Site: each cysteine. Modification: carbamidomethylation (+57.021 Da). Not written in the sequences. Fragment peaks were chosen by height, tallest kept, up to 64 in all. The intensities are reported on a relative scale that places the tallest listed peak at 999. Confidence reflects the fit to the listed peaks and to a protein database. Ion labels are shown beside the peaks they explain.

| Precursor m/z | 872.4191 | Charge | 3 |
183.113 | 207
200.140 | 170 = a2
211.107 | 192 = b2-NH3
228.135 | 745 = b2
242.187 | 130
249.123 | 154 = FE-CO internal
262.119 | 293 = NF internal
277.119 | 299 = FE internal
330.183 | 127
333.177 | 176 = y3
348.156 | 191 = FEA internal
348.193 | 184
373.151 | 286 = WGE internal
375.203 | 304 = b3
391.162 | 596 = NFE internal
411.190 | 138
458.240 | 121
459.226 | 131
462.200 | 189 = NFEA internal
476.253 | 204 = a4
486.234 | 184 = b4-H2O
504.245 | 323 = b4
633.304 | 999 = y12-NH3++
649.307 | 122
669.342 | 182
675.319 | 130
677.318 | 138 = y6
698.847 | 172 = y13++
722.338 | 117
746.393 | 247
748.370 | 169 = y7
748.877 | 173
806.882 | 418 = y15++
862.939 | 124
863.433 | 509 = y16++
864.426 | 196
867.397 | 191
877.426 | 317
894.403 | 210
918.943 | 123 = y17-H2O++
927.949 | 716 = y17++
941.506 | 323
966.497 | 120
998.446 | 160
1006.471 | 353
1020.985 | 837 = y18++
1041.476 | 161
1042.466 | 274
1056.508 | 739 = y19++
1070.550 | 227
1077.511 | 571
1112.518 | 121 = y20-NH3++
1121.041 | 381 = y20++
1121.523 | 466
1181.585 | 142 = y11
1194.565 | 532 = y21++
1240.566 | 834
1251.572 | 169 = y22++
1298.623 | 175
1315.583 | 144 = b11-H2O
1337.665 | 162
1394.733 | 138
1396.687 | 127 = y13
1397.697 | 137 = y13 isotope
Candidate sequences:
1. INFEAWELTDNTYK(+14.02)GAAGTWGEK (strong, 85%)
2. something else (very weak, 15%)
Modifications: methylation on K14
Formula: C119H171N29O38
Calculated mass: 2614.2340 Da
Precursor error: +0.6 ppm
Matched intensity: 61%
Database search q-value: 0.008
Measured neutral mass: 2614.235 Da
Order taken from the database: T9-D10, N11-T12, Y13-A16, G18-W20, G21-K23

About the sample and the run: The material is from Saccharomyces cerevisiae. FLAG-tagged Xrn1 interactome affinity purified from yeast, separated by SDS-PAGE, in-gel trypsin digestion, LC-MS/MS on Q Exactive. Cleavage enzyme: trypsin. Which instrument and fragmentation? Q Exactive and HCD.